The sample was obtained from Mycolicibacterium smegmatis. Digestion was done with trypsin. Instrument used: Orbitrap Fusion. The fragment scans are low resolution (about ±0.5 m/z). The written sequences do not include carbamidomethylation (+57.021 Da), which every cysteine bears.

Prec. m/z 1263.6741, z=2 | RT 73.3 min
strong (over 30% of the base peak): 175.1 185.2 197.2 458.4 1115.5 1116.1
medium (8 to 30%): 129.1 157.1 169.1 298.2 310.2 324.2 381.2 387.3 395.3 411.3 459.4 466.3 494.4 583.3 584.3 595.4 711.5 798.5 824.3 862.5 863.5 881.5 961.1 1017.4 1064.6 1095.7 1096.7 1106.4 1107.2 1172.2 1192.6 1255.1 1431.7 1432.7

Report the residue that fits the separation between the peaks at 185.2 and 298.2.
Gap of 113.0 observed, consistent with residue mass 113.1 for leucine or isoleucine (L/I).

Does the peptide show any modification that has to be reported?
None to report.

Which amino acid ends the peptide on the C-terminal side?
R (arginine).

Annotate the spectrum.
157.1	y1-H2O or a2
175.1	y1
185.2	b2
298.2	b3
387.3	y3
395.3	b4
458.4	y4
459.4	y4 iso1
466.3	a5
494.4	b5
862.5	y8 or b9-H2O
881.5	y17^2
1017.4	y20^2
1064.6	y10
1095.7	b11
1096.7	b11 iso1
1115.5	y22^2
1192.6	y11
1431.7	y14
1432.7	y14 iso1

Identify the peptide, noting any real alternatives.
ALLPVLTGDKSPAAQSDTSTDALVR
How sure: almost certain

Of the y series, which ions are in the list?
y1, y3, y4, y10, y11, y14, y17, y20 and y22.

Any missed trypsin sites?
1: after K10.

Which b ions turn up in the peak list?
b2, b3, b4, b5 and b11.